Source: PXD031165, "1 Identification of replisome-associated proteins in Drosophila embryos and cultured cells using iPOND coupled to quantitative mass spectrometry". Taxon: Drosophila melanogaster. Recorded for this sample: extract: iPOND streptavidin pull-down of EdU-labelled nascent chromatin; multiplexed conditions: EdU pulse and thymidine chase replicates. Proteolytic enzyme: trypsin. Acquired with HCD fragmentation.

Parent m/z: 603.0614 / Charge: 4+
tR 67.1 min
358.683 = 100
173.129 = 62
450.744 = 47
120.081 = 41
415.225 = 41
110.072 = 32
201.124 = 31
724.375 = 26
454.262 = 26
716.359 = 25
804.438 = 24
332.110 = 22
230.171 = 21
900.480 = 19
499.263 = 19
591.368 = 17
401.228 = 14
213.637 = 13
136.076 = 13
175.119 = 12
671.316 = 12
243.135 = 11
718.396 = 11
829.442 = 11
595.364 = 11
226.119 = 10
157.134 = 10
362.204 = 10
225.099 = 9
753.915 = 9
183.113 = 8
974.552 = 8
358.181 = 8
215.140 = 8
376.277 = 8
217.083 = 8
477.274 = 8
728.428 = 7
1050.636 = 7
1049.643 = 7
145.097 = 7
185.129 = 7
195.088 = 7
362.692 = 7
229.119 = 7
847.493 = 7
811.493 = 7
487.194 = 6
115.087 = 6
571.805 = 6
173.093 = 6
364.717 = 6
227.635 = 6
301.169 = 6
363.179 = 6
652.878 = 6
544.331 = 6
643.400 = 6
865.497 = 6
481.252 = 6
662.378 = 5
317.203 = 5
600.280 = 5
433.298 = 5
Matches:
1. SHFDLAIEVTDDLPQHGTGK[+229.1629], probable
Modifications: a TMT 6/10/11-plex tag on K20; Elemental formula: C103[13C]4H166N27[15N]O35; Monoisotopic mass: 2408.2175 Da; Precursor error: -0.4 ppm; Intensity explained: 19%; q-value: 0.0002; Protein: GM14349p (anon-WO0153538.36, Q9VAC1); Protein's organism: Drosophila melanogaster; Precursor neutral mass: 2408.216 Da; Residues the ladder does not order: S1-H2, F3-D4, I7-L13, P14-Q15, G17-T18
Fragment ions: y1 376.277, y2 433.298, y4 591.368, y5 728.428, y5++ 364.717, y7++ 477.274, b2 225.099, b4 487.194, b5 600.280, b6 671.316, immonium H 110.072, immonium F 120.081, whole tag 230.171